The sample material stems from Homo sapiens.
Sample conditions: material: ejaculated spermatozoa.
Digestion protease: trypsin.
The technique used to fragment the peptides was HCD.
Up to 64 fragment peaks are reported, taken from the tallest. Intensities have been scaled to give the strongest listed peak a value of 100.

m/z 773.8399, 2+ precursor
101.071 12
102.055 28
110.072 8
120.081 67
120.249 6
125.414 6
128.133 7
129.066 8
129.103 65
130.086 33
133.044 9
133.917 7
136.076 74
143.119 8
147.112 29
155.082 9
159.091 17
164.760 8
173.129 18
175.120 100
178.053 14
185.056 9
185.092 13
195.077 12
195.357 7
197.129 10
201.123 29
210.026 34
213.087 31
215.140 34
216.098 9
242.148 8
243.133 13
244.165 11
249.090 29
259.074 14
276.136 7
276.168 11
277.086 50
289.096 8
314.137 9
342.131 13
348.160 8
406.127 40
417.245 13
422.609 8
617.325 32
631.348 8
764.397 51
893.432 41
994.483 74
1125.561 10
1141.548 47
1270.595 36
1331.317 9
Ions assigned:
m/z 175.120: y1
m/z 417.245: y3
m/z 617.325: y5
m/z 764.397: y6
m/z 893.432: y7
m/z 994.483: y8
m/z 1141.548: y9
m/z 1270.595: y10
m/z 277.086: b2
m/z 406.127: b3
m/z 213.087: b2-CH4SO
m/z 259.074: b2-H2O
m/z 342.131: b3-CH4SO
m/z 249.090: a2
m/z 215.140: int. EL-CO
m/z 243.133: int. EL
m/z 102.055: Imm-E
m/z 120.081: Imm-F
Ranking:
* M(+15.99)EEFTEFAELER (99%)
Modified residues: oxidation on M1
Molecular formula: C67H99N15O25S
Theoretical neutral mass: 1545.6657 Da
Mass error: -0.3 ppm
Bonds covered: 8 of 11
Source protein: Dynein axonemal heavy chain 12 (DNAH12, Q6ZR08)
Protein positions: 623-634
Taxon: Homo sapiens
Observed mass: 1545.665 Da
Residues whose order the peaks leave open: M1-E2, A8-E9, L10-E11